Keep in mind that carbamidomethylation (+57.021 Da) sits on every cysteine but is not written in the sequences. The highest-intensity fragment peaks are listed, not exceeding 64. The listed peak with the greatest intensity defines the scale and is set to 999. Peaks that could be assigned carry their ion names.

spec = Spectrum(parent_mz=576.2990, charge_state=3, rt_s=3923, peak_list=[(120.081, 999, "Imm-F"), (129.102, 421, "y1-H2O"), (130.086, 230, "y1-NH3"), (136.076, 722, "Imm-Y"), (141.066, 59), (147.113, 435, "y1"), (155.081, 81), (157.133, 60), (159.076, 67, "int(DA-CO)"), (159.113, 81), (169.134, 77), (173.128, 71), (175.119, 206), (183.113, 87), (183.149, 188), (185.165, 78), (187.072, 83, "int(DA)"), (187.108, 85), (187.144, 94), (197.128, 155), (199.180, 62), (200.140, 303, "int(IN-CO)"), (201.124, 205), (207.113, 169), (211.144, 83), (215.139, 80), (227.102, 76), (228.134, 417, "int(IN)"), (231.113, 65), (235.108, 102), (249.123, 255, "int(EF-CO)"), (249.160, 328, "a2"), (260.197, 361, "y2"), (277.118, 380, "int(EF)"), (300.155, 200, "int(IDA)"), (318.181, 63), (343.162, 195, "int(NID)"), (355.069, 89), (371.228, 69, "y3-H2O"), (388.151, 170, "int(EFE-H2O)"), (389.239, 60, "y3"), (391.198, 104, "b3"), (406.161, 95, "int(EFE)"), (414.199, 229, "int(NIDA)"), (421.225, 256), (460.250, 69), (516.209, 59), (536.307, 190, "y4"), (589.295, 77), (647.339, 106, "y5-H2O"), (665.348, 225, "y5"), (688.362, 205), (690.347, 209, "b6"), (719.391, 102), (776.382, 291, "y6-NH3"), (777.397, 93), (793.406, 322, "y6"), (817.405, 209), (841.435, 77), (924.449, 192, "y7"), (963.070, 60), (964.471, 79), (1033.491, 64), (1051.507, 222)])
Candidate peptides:
1. YINIDALMQEFELK	99%
Modified residues: none
Theoretical neutral mass: 1725.8648 Da
Precursor mass error: +6.0 ppm
Species: Aliivibrio salmonicida
Neutral mass: 1725.875 Da
Order not shown by the fragments: Y1-N3, I4-A6

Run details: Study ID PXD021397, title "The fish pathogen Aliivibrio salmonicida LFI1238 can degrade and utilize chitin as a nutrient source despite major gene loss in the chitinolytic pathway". The sample comes from Aliivibrio salmonicida LFI1238. Sample details: strain: LFI1238; medium: minimal medium with 1% beta-chitin as sole carbon source; time: mid-exponential phase. Proteolysis was carried out with trypsin. Instrument: Q Exactive (fragmentation by HCD).